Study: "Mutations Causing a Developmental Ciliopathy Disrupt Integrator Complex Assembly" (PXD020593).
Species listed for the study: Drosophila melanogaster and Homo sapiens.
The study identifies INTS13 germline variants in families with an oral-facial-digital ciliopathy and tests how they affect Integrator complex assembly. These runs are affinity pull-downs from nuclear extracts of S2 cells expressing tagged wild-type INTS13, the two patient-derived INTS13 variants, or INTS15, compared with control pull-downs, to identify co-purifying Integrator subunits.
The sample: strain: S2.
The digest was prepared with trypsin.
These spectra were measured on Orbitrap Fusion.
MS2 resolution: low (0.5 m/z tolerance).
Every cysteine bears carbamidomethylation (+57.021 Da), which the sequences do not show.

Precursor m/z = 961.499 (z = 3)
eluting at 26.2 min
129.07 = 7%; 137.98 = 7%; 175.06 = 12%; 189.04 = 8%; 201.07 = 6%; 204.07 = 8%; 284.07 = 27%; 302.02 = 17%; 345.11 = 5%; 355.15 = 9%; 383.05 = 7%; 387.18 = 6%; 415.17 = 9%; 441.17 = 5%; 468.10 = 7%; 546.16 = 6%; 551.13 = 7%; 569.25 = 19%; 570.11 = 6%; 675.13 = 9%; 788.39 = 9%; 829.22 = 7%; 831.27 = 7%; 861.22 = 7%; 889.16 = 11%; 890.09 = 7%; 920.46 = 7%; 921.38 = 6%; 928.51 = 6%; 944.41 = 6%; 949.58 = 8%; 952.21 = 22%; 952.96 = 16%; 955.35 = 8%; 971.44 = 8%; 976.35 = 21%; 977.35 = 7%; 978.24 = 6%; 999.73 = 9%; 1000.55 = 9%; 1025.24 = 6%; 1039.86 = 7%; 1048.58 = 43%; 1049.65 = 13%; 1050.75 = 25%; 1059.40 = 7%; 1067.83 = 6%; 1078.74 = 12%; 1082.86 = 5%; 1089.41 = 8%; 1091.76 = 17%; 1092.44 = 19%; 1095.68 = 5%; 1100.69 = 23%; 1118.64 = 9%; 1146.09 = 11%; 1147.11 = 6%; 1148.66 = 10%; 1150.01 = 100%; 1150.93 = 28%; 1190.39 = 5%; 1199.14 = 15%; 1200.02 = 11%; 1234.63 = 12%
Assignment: TSIIATISPGHKDIEETLSTLEYAHR (99%)
Modified residues: none | Calculated mass: 2881.4822 Da | Intensity explained: 38% | Protein: Kinesin-like protein Klp61F (Klp61F, P46863) | Species: Drosophila melanogaster | Observed mass: 2881.475 Da | Order taken from the database: T1-S2, H11-T17, S19-T20, A24-H25
Fragment assignments: y1 = 175.06; b2 = 189.04; b3-H2O = 284.07; b3 = 302.02; y3 = 383.05; a4 = 387.18; b4 = 415.17; b5-H2O = 468.10; y4 = 546.16; b6-H2O = 569.25; b6-H2O M+1 = 570.11; y5 = 675.13; y6 = 788.39; y16++ = 971.44; y8 = 976.35; y8 M+1 = 977.35; y17++ = 999.73; y18++ = 1048.58; y9 = 1089.41; y19++ = 1092.44; y20++ = 1148.66; y21++ = 1199.14; y22++ = 1234.63